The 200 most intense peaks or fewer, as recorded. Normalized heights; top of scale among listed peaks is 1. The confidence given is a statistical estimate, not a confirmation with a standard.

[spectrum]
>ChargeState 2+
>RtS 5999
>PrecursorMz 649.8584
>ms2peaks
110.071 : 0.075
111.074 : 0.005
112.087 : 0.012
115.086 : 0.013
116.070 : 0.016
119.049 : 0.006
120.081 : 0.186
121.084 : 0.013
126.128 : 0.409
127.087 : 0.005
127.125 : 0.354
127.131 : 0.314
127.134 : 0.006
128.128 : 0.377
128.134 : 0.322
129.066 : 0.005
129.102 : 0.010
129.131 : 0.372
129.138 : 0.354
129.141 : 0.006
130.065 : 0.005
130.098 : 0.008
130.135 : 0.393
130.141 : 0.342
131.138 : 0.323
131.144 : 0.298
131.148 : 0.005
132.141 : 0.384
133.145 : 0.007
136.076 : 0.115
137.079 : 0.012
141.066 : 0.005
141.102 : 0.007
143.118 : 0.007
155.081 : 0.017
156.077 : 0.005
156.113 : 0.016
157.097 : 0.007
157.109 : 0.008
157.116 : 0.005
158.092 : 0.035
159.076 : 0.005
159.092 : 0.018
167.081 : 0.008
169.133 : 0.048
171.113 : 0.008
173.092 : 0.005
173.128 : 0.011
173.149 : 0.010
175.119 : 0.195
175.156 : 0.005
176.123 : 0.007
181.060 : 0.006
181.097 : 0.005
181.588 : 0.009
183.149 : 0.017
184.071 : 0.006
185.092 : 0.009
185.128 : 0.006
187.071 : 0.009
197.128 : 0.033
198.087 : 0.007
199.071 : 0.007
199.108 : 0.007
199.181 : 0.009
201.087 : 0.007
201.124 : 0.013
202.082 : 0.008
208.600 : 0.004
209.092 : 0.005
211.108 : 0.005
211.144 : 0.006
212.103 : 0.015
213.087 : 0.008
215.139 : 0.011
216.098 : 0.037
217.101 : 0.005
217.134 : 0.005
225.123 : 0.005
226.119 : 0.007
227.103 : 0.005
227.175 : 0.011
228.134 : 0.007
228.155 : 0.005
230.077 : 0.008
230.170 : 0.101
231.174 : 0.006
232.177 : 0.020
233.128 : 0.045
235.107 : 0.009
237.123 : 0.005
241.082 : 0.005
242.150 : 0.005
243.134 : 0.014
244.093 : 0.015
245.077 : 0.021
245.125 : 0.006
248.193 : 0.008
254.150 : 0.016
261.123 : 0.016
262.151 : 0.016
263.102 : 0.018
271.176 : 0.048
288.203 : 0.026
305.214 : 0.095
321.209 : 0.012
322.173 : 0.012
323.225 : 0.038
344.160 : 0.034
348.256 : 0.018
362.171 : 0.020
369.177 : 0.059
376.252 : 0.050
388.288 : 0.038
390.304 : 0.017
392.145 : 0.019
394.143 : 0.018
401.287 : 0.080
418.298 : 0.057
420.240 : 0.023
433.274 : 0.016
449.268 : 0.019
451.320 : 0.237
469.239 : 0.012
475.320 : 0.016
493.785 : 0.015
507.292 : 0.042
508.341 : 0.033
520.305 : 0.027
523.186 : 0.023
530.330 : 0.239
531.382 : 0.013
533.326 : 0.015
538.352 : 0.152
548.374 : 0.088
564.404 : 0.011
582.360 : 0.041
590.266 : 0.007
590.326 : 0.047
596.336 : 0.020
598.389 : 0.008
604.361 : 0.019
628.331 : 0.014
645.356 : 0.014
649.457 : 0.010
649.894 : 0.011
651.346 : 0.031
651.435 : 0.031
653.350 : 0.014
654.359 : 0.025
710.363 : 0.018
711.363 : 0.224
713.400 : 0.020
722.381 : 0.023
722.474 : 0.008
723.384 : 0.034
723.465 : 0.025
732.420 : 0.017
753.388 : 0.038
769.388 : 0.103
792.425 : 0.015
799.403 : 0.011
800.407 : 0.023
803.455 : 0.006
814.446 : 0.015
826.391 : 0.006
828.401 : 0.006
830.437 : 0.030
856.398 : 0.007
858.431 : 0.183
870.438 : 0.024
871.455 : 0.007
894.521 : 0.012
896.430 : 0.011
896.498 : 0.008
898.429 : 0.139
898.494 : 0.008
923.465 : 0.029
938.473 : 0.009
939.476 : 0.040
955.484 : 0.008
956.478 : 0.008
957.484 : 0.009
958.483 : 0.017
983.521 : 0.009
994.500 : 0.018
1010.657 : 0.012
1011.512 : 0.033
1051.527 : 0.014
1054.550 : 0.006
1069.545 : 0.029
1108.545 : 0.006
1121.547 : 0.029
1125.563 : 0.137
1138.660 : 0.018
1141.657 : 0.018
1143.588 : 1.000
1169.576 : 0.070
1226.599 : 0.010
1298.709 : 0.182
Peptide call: (+304.21)-AMFDEILR
P(correct): 99%
Next best: none in contention
Monoisotopic mass: 1297.7025 Da; Precursor error: -0.2 ppm; Matched intensity: 57%; Protein: HCLS1-binding protein 3 (Hs1bp3, Q3TC93); Residues: 110-117; Taxon: Mus musculus; Precursor neutral mass: 1297.702 Da
Peaks accounted for: [(112.087, "R-NH3 immonium"), (120.081, "F immonium"), (121.084, "F immonium 13C"), (126.128, "tag reporter"), (127.125, "tag reporter"), (127.131, "tag reporter"), (127.134, "tag reporter"), (128.128, "tag reporter"), (128.134, "tag reporter"), (129.131, "tag reporter"), (129.138, "tag reporter"), (129.141, "tag reporter"), (130.135, "tag reporter"), (130.141, "tag reporter"), (131.138, "tag reporter"), (131.144, "tag reporter"), (131.148, "tag reporter"), (132.141, "tag reporter"), (133.145, "tag reporter"), (157.109, "y1-H2O"), (158.092, "y1-NH3"), (175.119, "y1"), (176.123, "y1 13C"), (271.176, "y2-NH3"), (288.203, "y2"), (305.214, "cleaved tag"), (348.256, "a1"), (376.252, "b1"), (392.145, "int. FDE"), (394.143, "int. MFD"), (401.287, "y3"), (507.292, "b2"), (523.186, "int. MFDE"), (530.330, "y4"), (628.331, "y5-NH3"), (645.356, "y5"), (654.359, "b3"), (769.388, "b4"), (792.425, "y6"), (870.438, "a5"), (898.429, "b5"), (923.465, "y7"), (983.521, "a6"), (1011.512, "b6"), (1298.709, "prec")]

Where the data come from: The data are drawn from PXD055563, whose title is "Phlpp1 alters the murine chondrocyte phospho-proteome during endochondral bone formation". The analysed material came from Mus musculus. The sample: material: chondrocytes; extract: total protein (unenriched); fraction: 08. For digestion, trypsin was used. Data were collected on Orbitrap Fusion Lumos.